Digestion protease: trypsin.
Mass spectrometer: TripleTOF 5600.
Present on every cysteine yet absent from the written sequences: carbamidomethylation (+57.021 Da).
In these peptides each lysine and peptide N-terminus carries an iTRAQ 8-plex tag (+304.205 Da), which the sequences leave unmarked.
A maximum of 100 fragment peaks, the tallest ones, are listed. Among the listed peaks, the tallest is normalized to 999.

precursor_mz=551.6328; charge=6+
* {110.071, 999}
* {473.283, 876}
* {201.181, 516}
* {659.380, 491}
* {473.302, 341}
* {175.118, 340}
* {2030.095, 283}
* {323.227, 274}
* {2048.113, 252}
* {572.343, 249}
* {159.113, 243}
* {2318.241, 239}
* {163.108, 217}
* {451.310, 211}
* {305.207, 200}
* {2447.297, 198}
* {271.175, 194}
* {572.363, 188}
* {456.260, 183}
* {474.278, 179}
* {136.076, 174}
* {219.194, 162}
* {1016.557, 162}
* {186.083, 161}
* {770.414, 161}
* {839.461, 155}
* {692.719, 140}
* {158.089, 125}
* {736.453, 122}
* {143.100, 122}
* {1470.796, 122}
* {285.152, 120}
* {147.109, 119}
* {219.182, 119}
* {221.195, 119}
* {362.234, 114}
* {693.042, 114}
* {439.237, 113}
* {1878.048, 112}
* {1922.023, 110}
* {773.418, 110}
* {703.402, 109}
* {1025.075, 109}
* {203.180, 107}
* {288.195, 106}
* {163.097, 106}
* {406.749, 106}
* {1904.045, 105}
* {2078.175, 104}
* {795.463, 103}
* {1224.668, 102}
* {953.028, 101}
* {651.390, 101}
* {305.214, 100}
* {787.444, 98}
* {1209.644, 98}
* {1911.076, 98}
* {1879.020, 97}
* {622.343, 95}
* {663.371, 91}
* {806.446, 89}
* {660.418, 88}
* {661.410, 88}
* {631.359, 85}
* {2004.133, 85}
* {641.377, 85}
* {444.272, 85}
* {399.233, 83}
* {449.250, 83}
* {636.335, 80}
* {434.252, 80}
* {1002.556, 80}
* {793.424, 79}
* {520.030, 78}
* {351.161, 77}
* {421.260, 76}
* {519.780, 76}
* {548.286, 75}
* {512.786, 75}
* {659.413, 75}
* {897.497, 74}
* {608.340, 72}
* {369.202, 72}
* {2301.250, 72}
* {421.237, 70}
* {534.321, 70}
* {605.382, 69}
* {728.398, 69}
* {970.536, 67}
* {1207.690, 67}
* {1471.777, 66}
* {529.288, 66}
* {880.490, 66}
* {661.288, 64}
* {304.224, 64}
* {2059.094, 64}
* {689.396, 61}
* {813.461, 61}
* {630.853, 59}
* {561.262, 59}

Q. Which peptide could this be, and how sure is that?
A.
* RQNHTYRPNRPLTHIEEAQSVGQLR (prob. 99%)

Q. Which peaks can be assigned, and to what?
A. 110.071 is imm(H), 473.283 is y4, 659.380 is y6, 175.118 is y1, 572.343 is y5, 2318.241 is b16, 2447.297 is b17, 271.175 is y2-NH3, 456.260 is y4-NH3, 136.076 is imm(Y), 770.414 is y7-NH3, 839.461 is y15 2+, 692.719 is b14 3+, 158.089 is y1-NH3, 285.152 is internal VGQ, 1922.023 is b13-NH3, 773.418 is b16 3+, 703.402 is b3, 305.214 is intact tag, 787.444 is y7, 622.343 is b7-NH3 2+, 631.359 is b7 2+ 13C, 641.377 is y6-H2O, 399.233 is y3-NH3, 449.250 is internal PLTH, 2301.250 is b16-NH3, 421.237 is y8-NH3 2+, 1471.777 is b9, 2059.094 is b14-NH3, 630.853 is b7 2+

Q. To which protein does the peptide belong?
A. ubiquitinyl hydrolase 1 (Ahy_A07g031608, A0A445C4I0), residues 632 to 656 (shared; other genes: 1).

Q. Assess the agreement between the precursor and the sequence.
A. theoretical_mz=551.6340; error=-2.2 ppm.